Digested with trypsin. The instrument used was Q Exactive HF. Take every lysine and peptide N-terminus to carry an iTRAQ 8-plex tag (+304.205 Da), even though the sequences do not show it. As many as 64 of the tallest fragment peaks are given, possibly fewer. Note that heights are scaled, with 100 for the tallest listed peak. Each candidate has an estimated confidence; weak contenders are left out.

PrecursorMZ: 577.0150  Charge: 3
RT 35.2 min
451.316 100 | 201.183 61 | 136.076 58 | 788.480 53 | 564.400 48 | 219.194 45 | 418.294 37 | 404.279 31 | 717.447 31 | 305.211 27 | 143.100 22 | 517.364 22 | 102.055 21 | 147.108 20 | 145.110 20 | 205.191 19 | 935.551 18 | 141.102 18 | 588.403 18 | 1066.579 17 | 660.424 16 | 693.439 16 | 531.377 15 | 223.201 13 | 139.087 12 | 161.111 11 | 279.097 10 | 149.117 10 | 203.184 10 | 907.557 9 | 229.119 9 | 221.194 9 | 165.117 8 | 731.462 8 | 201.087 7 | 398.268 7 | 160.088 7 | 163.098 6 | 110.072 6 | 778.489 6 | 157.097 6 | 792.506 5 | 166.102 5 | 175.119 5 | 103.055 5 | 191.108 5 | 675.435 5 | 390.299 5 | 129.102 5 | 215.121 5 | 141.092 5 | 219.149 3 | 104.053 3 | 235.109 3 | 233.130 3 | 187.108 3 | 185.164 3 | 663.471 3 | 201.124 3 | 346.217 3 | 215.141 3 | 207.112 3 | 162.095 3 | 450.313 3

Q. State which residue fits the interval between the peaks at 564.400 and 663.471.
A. The spacing of 99.071 matches valine (V), whose residue mass is 99.068.

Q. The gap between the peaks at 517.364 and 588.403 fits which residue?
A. Gap: 71.039 | Match: alanine (A) | Residue mass: 71.037

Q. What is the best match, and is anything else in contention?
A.
1) VLAEAYDVLK | secure

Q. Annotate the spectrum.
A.
m/z 102.055: imm(E)
m/z 136.076: imm(Y)
m/z 305.211: intact tag
m/z 404.279: b1
m/z 451.316: y1
m/z 517.364: b2
m/z 564.400: y2
m/z 588.403: b3
m/z 663.471: y3
m/z 717.447: b4
m/z 778.489: y4
m/z 788.480: b5
m/z 1066.579: b7

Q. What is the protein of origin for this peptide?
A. Arsenite methyltransferase (A0A3Q1GGK5), residues 174 to 183.